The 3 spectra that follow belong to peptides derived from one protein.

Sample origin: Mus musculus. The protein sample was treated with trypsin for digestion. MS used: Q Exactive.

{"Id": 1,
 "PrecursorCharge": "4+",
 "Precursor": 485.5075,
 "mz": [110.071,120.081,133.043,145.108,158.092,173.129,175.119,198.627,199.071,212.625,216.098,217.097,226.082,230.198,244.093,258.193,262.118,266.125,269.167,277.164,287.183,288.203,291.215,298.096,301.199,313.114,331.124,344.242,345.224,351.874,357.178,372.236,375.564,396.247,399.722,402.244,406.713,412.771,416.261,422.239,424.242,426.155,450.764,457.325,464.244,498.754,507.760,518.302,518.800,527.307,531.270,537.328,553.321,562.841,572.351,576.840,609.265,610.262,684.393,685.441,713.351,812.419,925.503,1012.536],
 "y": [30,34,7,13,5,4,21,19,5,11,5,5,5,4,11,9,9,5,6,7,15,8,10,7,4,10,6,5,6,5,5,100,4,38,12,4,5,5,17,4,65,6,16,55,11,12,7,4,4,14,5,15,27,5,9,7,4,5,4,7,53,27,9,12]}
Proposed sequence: [+144.1021]-AAHIFNESLVC[+57.0215]HQIR (99%)
Explained peaks:
110.071 → immonium H
120.081 → immonium F
133.043 → immonium C(cam)
145.108 → whole tag
158.092 → y1-NH3
175.119 → y1
212.625 → b3++
216.098 → NE-CO internal
226.082 → NE-H2O internal
244.093 → NE internal
262.118 → FN internal
266.125 → HQ internal
269.167 → b4++
277.164 → y4++
287.183 → b2
288.203 → y2
298.096 → C[+57.0215]H internal
313.114 → NES-H2O internal
331.124 → NES internal
357.178 → y5++
396.247 → a3
399.722 → b6++
406.713 → y6++
416.261 → y3
424.242 → b3
426.155 → C[+57.0215]HQ internal
464.244 → b7++
498.754 → b8-H2O++
507.760 → b8++
537.328 → b4
553.321 → y4
684.393 → b5
713.351 → y5
812.419 → y6
925.503 → y7
1012.536 → y8

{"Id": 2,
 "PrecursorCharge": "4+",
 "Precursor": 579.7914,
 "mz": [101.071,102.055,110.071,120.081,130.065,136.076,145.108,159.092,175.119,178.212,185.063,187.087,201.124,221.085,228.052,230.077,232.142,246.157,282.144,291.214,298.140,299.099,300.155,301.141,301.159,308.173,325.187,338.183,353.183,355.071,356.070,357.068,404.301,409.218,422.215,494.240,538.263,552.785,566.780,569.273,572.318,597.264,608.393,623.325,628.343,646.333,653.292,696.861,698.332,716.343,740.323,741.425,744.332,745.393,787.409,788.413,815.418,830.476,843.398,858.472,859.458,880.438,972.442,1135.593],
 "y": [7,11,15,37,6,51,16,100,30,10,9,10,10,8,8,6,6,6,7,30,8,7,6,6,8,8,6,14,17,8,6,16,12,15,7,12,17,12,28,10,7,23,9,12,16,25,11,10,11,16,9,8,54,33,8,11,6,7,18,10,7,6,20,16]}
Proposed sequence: [+144.1021]-NFYELSPHIFALSDEAYR (99%)
Explained peaks:
102.055 → immonium E
110.071 → immonium H
120.081 → immonium F
136.076 → immonium Y
145.108 → whole tag
175.119 → y1
338.183 → y2
409.218 → y3
538.263 → y4
566.780 → b8++
623.325 → b9++
653.292 → y5
696.861 → b10++
698.332 → b4
740.323 → y6
880.438 → b6-H2O

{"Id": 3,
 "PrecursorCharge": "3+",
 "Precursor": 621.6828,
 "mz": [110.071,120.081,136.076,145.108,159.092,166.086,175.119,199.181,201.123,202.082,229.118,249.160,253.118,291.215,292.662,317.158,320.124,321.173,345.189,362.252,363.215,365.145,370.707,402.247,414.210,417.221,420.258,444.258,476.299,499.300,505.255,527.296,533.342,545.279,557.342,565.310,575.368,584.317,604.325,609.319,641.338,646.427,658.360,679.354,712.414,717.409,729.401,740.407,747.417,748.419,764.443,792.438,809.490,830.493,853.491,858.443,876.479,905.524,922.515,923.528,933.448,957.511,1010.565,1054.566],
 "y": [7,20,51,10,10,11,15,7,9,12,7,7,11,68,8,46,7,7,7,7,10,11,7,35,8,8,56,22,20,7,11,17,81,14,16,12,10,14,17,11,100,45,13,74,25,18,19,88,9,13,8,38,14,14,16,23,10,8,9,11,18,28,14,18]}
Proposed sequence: [+144.1021]-GDPLGGVISNYLLEK[+144.1021] (90%)
Explained peaks:
136.076 → immonium Y
145.108 → whole tag
201.123 → IS internal
202.082 → SN internal
291.215 → y1
317.158 → b2
365.145 → SNY internal
402.247 → y2-H2O
414.210 → b3
420.258 → y2
499.300 → a4
527.296 → b4
533.342 → y3
584.317 → b5
641.338 → b6
646.427 → y4
712.414 → a7
740.407 → b7
809.490 → y5
853.491 → b8
905.524 → y6-H2O
922.515 → b9-H2O
923.528 → y6
1010.565 → y7
1054.566 → b10

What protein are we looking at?
Unconventional myosin-Ib (Myo1b, P46735).

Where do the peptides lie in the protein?
NFYELSPHIFALSDEAYR (76-93), GDPLGGVISNYLLEK (178-192), AAHIFNESLVCHQIR (603-617).

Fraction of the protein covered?
Coverage 4% (48/1107 residues).